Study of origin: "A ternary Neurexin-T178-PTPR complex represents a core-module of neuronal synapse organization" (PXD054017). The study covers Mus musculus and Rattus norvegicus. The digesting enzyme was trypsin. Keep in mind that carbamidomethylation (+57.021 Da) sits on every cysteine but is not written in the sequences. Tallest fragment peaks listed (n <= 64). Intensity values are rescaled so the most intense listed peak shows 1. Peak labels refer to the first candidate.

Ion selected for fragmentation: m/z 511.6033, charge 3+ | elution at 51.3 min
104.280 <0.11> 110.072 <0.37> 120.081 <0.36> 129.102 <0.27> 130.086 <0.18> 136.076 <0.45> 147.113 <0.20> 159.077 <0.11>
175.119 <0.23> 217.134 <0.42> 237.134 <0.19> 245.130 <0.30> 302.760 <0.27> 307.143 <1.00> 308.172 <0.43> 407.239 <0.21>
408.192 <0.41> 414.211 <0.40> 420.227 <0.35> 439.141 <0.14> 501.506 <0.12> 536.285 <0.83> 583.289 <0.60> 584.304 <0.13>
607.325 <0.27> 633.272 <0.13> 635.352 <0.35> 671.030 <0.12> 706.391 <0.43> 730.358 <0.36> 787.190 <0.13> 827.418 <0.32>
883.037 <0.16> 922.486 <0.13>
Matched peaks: y1 at 147.113 | y2 at 307.143 | y3 at 420.227 | y4 at 583.289 | y5 at 730.358 | y6 at 827.418 | y6++ at 414.211 | b3 at 308.172 | b4 at 407.239 | b5 at 536.285 | b6 at 635.352 | b7 at 706.391 | y1-H2O at 129.102 | y1-NH3 at 130.086 | int PF-CO at 217.134 | int HV at 237.134 | int PF at 245.130 | int PFY at 408.192 | immonium H at 110.072 | immonium F at 120.081 | immonium Y at 136.076
Putative peptide: VAHVEVAPFYICK [very high]
PTMs: only the fixed ones; Formula: C72H109N17O18S; Calculated monoisotopic mass: 1531.7857 Da; Precursor error: +1.5 ppm; Share of listed intensity explained: 80%; Cleavages seen: 10 of 12; From protein: Solute carrier family 53 member 1 (Xpr1, A0A8I6GL93); Position in protein: 177-189; Protein's organism: Rattus norvegicus; Residues whose order the peaks leave open: V1-H3